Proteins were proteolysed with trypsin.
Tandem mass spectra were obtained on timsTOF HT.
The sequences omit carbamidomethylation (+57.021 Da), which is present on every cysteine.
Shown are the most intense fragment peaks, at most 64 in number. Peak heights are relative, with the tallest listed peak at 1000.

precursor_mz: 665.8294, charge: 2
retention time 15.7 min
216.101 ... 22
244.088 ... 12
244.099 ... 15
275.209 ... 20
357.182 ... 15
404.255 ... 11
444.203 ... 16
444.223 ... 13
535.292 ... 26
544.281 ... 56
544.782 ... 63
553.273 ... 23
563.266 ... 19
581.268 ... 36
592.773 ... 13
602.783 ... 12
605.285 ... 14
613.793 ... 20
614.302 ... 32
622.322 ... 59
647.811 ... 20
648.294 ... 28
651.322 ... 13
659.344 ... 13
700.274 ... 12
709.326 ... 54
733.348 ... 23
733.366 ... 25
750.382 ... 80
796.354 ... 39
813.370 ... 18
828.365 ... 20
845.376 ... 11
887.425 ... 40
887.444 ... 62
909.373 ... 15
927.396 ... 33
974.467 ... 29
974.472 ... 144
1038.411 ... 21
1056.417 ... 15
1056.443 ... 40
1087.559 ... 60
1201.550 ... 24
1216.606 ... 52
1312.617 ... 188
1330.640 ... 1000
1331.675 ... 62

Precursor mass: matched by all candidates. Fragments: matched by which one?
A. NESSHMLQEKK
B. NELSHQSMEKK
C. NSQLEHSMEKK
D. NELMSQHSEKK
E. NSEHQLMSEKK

Chosen: B (NELSHQSMEKK).

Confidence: 99%
Identified fragments:
216.101 → a2
275.209 → y2
357.182 → b3
404.255 → y3
444.203 → b4
444.223 → y7²⁺
535.292 → y4
544.281 → y9²⁺
544.782 → y9²⁺ M+1
553.273 → a5
563.266 → b5-H2O
581.268 → b5
592.773 → b10²⁺
622.322 → y5
709.326 → b6
733.348 → y6-NH3
750.382 → y6
796.354 → b7
887.444 → y7
927.396 → b8
974.472 → y8
1056.443 → b9
1087.559 → y9
1216.606 → y10
1330.640 → precursor